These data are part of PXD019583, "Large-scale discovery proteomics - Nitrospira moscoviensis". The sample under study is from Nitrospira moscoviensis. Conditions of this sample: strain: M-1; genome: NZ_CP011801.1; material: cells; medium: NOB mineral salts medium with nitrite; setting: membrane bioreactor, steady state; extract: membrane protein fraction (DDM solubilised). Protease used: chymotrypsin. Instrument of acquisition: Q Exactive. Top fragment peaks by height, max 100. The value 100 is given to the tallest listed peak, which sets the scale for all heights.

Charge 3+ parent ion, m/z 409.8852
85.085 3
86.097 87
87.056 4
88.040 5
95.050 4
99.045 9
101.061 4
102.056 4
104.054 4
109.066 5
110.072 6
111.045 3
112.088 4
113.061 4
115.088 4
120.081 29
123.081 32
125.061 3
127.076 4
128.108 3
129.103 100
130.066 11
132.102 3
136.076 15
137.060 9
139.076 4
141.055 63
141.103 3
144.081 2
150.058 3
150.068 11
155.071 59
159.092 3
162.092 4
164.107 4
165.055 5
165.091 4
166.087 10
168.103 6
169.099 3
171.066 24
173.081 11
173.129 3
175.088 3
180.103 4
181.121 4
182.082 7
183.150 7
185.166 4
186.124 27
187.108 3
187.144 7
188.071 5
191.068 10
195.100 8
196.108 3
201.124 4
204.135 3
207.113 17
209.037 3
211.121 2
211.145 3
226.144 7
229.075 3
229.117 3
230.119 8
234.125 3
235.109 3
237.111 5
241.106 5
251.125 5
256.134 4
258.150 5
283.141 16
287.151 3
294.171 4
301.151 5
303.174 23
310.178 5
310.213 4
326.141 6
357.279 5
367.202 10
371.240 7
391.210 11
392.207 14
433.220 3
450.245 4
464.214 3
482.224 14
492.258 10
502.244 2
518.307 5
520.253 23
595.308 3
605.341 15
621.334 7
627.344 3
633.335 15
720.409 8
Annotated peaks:
  86.097 imm. L/I
  88.040 imm. D
  102.056 imm. E
  112.088 imm. R-NH3
  120.081 imm. F
  136.076 imm. Y
  182.082 y1+
  196.108 b3++
  207.113 a2+
  235.109 b2+
  301.151 int. DGK
  310.178 y2+
  367.202 y3+
  391.210 b3+
  433.220 int. FRE
  464.214 y4-H2O+
  482.224 y4+
  492.258 a4+
  502.244 b4-H2O+
  520.253 b4+
  595.308 y5+
  605.341 a5+
  633.335 b5+
Proposed peptides: {"SFREILDGKY": "99%"}
Mods: none | Formula: C56H86N14O17 | Calculated mass: 1226.6295 Da | Bond coverage: 8 of 9 | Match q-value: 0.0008 | Protein's organism: Nitrospira moscoviensis | Order taken from the database: S1-F2